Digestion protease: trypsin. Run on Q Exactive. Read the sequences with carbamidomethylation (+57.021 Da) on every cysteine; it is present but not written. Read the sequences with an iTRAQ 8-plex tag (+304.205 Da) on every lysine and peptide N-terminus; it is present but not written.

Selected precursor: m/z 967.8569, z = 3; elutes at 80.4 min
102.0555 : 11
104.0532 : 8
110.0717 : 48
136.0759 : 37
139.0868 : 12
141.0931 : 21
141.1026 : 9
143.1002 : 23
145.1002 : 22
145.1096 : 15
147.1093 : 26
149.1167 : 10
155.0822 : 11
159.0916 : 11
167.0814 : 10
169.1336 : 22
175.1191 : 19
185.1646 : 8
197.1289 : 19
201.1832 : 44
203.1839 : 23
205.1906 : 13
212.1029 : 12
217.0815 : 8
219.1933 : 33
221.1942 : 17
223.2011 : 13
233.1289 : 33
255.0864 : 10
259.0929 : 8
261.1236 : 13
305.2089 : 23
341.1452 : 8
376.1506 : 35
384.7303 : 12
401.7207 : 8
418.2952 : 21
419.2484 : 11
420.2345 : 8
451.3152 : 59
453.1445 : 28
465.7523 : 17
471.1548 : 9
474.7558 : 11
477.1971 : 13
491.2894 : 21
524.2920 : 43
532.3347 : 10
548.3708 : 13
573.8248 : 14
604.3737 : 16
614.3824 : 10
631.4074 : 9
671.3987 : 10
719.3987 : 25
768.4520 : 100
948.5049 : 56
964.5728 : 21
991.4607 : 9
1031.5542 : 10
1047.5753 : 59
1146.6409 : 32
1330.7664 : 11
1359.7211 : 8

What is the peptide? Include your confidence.
WLDTQVVLAMPYDTPVPGYK
Certainty: 99%

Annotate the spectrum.
104.0532 imm. M
136.0759 imm. Y
159.0916 imm. W
305.2089 whole tag
376.1506 PYD internal
384.7303 y4++
451.3152 y1
477.1971 PYDT internal
491.2894 b1
604.3737 b2
614.3824 y2
671.3987 y3
719.3987 b3
768.4520 y4
948.5049 b5
964.5728 y6
1047.5753 b6
1146.6409 b7
1330.7664 b9

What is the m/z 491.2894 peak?
At m/z 491.2894 the ion is b1, which denotes the first residue (W), charge 1+.

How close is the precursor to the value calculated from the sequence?
Calculation gives m/z 967.8609, hence an error of -4.1 ppm.

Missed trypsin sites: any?
No, none.

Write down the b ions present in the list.
b1, b2, b3, b5, b6, b7 and b9.